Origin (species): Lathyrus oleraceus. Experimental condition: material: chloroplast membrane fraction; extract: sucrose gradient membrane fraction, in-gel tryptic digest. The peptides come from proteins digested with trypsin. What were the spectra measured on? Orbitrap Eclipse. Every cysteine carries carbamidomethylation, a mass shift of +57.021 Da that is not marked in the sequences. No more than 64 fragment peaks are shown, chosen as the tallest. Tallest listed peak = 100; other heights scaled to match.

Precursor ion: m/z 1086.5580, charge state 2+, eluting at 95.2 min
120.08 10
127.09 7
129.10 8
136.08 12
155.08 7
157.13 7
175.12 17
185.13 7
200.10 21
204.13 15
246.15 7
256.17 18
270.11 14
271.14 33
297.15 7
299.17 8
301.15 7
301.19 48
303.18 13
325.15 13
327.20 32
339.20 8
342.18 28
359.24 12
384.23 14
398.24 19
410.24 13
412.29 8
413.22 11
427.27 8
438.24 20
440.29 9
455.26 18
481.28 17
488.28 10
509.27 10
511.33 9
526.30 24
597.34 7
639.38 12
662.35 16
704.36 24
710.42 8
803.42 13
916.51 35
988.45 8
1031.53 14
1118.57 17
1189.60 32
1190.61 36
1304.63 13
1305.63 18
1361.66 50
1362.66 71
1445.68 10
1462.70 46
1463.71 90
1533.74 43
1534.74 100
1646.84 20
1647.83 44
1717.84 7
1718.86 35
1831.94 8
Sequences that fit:
#1 AQAALALATGDASDIVSEELAR (prob. 0.99)
Chemical formula: C91H154N26O35
Error: -2.6 ppm
Intensity explained: 58%
Bonds covered: 19 of 21
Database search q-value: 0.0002
Source protein: SLH domain-containing protein (KIW84_012805, A0A9D5BIE7)
Residues: 651-672
Precursor neutral mass: 2171.101 Da
Order not fixed by the main ion series: A1-Q2, S17-E18
Annotation:
175.12: y1
246.15: y2
359.24: y3
488.28: y4
704.36: y6
803.42: y7
916.51: y8
1031.53: y9
1118.57: y10
1189.60: y11
1304.63: y12
1361.66: y13
1462.70: y14
1533.74: y15
1646.84: y16
1717.84: y17
200.10: b2
271.14: b3
342.18: b4
455.26: b5
526.30: b6
639.38: b7
710.42: b8
1445.68: y14-NH3
325.15: b4-NH3
438.24: b5-NH3
509.27: b6-NH3
427.27: a5
157.13: internal AL-CO
185.13: internal AL
256.17: internal AAL
327.20: internal AALA
384.23: internal QAAL
1190.61: y11 M+1
1305.63: y12 M+1
1362.66: y13 M+1